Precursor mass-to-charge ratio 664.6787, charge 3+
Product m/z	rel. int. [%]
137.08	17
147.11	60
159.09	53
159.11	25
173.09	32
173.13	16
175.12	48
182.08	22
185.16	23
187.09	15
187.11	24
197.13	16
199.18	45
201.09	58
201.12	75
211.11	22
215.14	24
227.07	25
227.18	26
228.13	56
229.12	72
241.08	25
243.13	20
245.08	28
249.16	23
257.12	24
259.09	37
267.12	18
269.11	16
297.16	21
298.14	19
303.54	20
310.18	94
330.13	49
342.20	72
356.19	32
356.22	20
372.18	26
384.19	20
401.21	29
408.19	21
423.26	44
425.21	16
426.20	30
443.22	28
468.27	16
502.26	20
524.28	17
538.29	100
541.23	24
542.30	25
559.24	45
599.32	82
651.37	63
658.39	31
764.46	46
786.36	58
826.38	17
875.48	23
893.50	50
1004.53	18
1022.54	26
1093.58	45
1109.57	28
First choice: VQQSVEDIAEELIDLYK [0.99]
Modified residues: none
Molecular formula: C88H142N20O32
Monoisotopic mass: 1991.0099 Da
Intensity explained: 44%
Cleavages seen: 13 of 16
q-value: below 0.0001
From protein: Transcription-repair-coupling factor (mfd, Q99WA0)
Species: Staphylococcus aureus
Neutral mass: 1991.014 Da
Order not fixed by the main ion series: V1-Q2, S4-V5, E6-D7
Identified fragments: 147.11 y1; 310.18 y2; 423.26 y3; 538.29 y4; 651.37 y5; 764.46 y6; 893.50 y7; 1022.54 y8; 1093.58 y9; 228.13 b2; 356.19 b3; 542.30 b5; 786.36 b7; 875.48 y7-H2O; 1004.53 y8-H2O; 211.11 b2-NH3; 425.21 b4-H2O; 426.20 b4-NH3; 524.28 b5-H2O; 330.13 internal AEE; 342.20 internal LID; 372.18 internal EEL
Probable co-eluting peptide: ILELMEAVDTYIPTPER (3+, m/z 664.01): 175.12 y1; 227.18 b2; 356.22 b3; 401.21 y3; 502.26 y4; 599.32 y5

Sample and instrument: Sample: Staphylococcus aureus. Conditions of this sample: strain: SA191REV (sequence type 239); material: cells; medium: LB. Protease: trypsin. The mass spectrometer used for acquisition was Q Exactive HF.